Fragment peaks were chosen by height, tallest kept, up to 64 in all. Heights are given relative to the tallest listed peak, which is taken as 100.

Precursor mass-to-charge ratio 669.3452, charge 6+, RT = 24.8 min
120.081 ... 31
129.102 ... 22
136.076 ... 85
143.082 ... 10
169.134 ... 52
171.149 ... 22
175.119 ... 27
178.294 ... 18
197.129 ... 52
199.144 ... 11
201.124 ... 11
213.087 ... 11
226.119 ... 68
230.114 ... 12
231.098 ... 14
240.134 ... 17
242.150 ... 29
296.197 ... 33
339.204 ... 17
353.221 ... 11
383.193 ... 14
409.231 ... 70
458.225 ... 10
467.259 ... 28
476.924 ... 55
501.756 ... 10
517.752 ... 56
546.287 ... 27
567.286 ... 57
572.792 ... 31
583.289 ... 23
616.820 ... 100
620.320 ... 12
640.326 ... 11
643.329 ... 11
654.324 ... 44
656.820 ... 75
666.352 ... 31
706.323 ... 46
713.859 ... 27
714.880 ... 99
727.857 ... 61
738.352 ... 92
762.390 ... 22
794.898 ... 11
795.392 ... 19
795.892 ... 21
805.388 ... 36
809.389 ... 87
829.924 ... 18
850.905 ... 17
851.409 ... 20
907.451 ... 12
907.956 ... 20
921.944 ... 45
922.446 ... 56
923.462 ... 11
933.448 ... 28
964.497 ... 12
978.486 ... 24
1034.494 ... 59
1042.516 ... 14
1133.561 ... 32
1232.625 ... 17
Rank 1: AAPKQEHPGLDYFYPQLQLGVTEPVVVTQVC[+57.0215]HPHR (0.99)
PTMs: carbamidomethylation on C31; Elemental formula: C182H276N50O51S; Calculated mass: 4010.0261 Da; Intensity explained: 78%; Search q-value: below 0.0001; Protein: Tudor domain-containing protein 6 (Tdrd6, P61407); Taxon: Mus musculus; Measured neutral mass: 4010.028 Da; Stretches of unproven order: K4-H7, P8-D11, P15-Q16, L19-V21, T22-E23, P33-H34
Fragment ions:
y1	175.119
y3	409.231
y4	546.287
y5	706.323
y6	805.388
y7	933.448
y8	1034.494
y8²⁺	517.752
y9	1133.561
y9²⁺	567.286
y10	1232.625
y10²⁺	616.820
y11²⁺	666.352
y12²⁺	714.880
y12³⁺	476.924
y14²⁺	829.924
b2	143.082
b3	240.134
b7	762.390
b11²⁺	572.792
b12²⁺	654.324
b13²⁺	727.857
b14²⁺	809.389
b16²⁺	921.944
b17²⁺	978.486
b18²⁺	1042.516
int. PV-CO	169.134
int. VV-CO	171.149
int. PV	197.129
int. VV	199.144
int. VT	201.124
int. TE-H2O	213.087
int. PQ	226.119
int. TQ	230.114
int. TE	231.098
int. QL	242.150
int. PVV	296.197
int. PQL	339.204
int. PGLD	383.193
int. PQLQ	467.259
immonium F	120.081
immonium Y	136.076
b16²⁺ iso1	922.446

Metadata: Sampled organism(s): Mus musculus. The sample: material: chromatoid body from testis; genotype: control (Smg6 floxed, Ngn3-Cre negative); extract: DDX4 immunoprecipitation (chromatoid body isolation). Protein digestion was performed with trypsin. Which instrument and fragmentation? LTQ Orbitrap Elite and HCD.